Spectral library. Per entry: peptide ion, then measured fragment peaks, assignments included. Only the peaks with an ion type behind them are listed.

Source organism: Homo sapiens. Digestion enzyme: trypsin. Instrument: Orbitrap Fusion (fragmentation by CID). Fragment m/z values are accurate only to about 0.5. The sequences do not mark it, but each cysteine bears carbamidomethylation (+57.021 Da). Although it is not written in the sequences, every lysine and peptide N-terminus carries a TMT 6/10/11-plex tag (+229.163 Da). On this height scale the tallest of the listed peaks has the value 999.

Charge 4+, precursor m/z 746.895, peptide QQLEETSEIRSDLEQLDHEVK
* 376.24 624 y1
* 475.43 470 y2
* 476.36 165 y2 iso1
* 604.42 950 y3
* 605.46 207 y3 iso1
* 728.32 275 b4 or y10(2+)
* 794.65 462 b18(3+)
* 823.53 393 b12(2+)
* 837.64 743 b19(3+)
* 856.55 158 y5
* 857.52 216 b5
* 944.72 577 b14(2+)
* 958.62 140 b6
* 1008.68 479 b15(2+)
* 1122.74 999 b17(2+)
Confidence in the match: 0.99

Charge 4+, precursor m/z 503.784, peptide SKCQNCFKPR
* 272.24 32 y2
* 581.19 452 b8(3+)
* 613.27 103 b9(3+)
* 619.11 999 b6(2+)
* 629.57 59 y3
Confidence in the match: 0.99

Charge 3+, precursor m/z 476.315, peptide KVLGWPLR
* 175.14 241 y1
* 343.93 259 b2(2+)
* 385.38 109 y3
* 400.39 345 b3(2+)
* 428.99 329 b4(2+)
* 522.00 999 b5(2+)
* 570.46 340 b6(2+)
* 627.01 822 b7(2+)
* 741.47 131 y6
* 840.55 106 y7
Confidence in the match: 0.99

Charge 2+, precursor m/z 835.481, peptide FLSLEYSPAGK
* 376.36 192 y1
* 377.30 353 b1
* 433.38 240 y2
* 490.30 169 b2
* 577.47 300 b3
* 601.43 999 y4
* 602.42 369 y4 iso1
* 672.51 180 b4-H2O
* 688.58 795 y5
* 689.51 315 y5 iso1
* 819.52 711 b5
* 826.89 640 precursor-H2O(2+)
* 851.53 509 y6
* 980.54 315 y7
* 982.65 505 b6
* 1069.65 544 b7
* 1093.68 180 y8
* 1180.72 323 y9
* 1293.74 247 y10
Confidence in the match: 0.99